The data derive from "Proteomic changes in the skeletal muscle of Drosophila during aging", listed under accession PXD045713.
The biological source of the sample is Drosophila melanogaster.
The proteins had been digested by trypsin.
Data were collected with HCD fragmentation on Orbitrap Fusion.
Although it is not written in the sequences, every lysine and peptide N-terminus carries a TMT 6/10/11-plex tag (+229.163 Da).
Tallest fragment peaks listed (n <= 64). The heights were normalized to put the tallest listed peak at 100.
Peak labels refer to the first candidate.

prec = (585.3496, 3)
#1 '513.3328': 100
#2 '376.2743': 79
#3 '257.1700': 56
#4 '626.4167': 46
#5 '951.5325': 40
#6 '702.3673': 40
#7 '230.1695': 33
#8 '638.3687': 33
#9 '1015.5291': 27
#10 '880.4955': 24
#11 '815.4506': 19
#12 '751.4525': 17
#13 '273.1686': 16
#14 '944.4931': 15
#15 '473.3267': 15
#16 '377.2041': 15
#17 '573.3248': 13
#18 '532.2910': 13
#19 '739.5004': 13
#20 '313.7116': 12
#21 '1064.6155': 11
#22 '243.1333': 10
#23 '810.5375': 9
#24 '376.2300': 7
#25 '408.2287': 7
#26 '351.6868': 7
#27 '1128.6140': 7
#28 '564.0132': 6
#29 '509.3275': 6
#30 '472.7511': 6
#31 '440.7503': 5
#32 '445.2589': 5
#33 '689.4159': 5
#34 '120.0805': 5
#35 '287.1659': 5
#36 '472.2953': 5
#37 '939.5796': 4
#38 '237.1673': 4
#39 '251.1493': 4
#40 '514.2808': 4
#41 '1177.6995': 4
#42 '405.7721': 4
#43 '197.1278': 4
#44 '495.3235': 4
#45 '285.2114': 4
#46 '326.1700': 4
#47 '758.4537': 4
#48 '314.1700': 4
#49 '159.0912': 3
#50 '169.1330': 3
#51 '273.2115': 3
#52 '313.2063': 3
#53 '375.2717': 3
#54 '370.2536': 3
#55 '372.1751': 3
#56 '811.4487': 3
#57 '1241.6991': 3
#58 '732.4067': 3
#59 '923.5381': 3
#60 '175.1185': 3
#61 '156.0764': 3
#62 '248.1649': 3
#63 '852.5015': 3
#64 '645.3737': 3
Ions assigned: 376.27 = y1; 513.33 = y2; 257.17 = y2^2; 626.42 = y3; 313.71 = y3^2; 739.50 = y4; 370.25 = y4^2; 810.54 = y5; 405.77 = y5^2; 939.58 = y6; 689.42 = y10^2; 377.20 = b1; 573.32 = b3; 702.37 = b4; 815.45 = b5; 944.49 = b6; 1015.53 = b7; 1128.61 = b8; 1241.70 = b9; 495.32 = y2-H2O; 509.33 = b3-CH4SO; 638.37 = b4-CH4SO; 751.45 = b5-CH4SO; 880.50 = b6-CH4SO; 951.53 = b7-CH4SO; 1064.62 = b8-CH4SO; 1177.70 = b9-CH4SO; 564.01 = p-CH4SO^3; 169.13 = internal PV-CO; 197.13 = internal PV; 243.13 = internal EL; 251.15 = internal LH; 314.17 = internal LEA; 326.17 = internal PVE; 372.18 = internal ELE; 230.17 = intact tag
Top candidate: M(ox)PVELEAILHK (prob. 90%)
Modified residues: oxidation on M1
Error: +3.2 ppm